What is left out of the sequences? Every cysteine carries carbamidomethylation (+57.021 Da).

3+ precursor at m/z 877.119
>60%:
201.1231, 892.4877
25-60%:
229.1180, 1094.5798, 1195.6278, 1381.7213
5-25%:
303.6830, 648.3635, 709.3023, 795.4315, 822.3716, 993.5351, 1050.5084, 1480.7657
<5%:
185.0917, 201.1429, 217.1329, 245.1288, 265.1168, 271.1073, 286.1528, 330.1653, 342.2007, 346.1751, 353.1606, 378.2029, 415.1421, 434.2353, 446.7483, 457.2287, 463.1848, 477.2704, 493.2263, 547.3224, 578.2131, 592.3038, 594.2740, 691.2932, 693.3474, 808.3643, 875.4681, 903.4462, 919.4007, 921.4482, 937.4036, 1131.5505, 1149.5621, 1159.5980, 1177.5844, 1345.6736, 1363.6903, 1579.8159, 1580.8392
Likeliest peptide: DILDTDTYIVVWTTTPFTITASR (prob. 99%)
Formula: C120H185N27O39
Theoretical neutral mass: 2628.3323 Da
From protein: Isoleucine--tRNA ligase (ileS, Q8DVD3)
Position in protein: 219-241
Measured neutral mass: 2628.335 Da
Matched peaks: 892.49 y8, 201.12 a2, 229.12 b2, 1195.63 y11, 1094.58 y10, 1381.72 y12, 993.54 y9, 648.36 y6, 1480.77 y13, 1050.51 b9, 795.43 y7, 434.24 y4, 342.20 b3, 1149.56 b10, 1363.69 y12-H2O, 493.23 internal DTYI, 919.40 b8-H2O, 937.40 b8, 245.13 y2-NH3, 457.23 b4, 446.75 y8 2+, 547.32 y5, 378.20 internal TYI, 875.47 y8-NH3, 330.17 internal LDT, 1131.55 b10-H2O, 265.12 internal TY, 346.18 internal TPF, 286.15 internal VW, 477.27 internal TYIV

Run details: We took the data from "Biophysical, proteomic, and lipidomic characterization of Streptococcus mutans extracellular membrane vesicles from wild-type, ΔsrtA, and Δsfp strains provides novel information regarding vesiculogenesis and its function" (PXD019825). Derived from Streptococcus mutans serotype C. Experimental condition: material: cytoplasmic membrane; medium: Terleckyj defined medium; genotype: wild type. The proteins were cleaved with trypsin. Acquisition was done on Q Exactive HF.